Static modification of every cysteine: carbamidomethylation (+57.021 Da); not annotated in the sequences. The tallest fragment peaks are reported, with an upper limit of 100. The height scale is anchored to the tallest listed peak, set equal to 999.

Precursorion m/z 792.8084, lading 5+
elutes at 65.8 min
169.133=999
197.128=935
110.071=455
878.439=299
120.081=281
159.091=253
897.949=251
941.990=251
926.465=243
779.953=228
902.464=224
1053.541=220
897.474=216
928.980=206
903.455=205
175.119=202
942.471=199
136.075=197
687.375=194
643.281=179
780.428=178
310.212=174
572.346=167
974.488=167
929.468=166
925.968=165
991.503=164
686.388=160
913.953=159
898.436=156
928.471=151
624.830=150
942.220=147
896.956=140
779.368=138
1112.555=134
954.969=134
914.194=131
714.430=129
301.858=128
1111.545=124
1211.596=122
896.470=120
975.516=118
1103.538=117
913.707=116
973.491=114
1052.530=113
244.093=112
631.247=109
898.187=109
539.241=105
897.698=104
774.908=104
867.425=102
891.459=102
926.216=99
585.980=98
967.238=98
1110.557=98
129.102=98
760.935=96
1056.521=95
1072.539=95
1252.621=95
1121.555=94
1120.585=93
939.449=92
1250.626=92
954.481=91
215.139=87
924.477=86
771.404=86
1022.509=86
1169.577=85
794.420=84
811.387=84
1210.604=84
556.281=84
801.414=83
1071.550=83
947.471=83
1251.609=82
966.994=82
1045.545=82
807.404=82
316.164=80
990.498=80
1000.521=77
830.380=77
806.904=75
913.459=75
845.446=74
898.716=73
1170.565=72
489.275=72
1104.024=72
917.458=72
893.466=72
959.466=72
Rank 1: PVLPDRDVIDQIISGHYADPFALLGM[Oxidation]HATDNGLQVR
Est. probability: 90%
PTMs: oxidation on M26 | Molecular formula: C175H275N49O54S | Theoretical neutral mass: 3959.0000 Da | Mass error: +1.4 ppm | Explained intensity: 36% | Backbone bonds with an ion: 15 of 35 | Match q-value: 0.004 | Residues whose order the peaks leave open: P1-V2, P4-D7, V8-D10, I12-H16, Y17-D19, P20-A22, L23-M26, G32-V35
Identified fragments: immonium H (110.071); immonium F (120.081); immonium Y (136.075); a2 (169.133); y1 (175.119); b2 (197.128); b3 (310.212); int. PFA (316.164); y5 (572.346); b16^3 (585.980); b11^2 (624.830); y6 (686.388); y7 (801.414); b22^3 (807.404); y17-CH4SO^2 (896.470); y8 (902.464); y17^2 (928.471); y17^2 M+1 (928.980); y26^3 (947.471); y9 (973.491); y29^3 (1056.521); y10 (1110.557); b10 (1120.585); b22^2 (1210.604)

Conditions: Enzyme: trypsin. Acquisition: HCD on Q Exactive.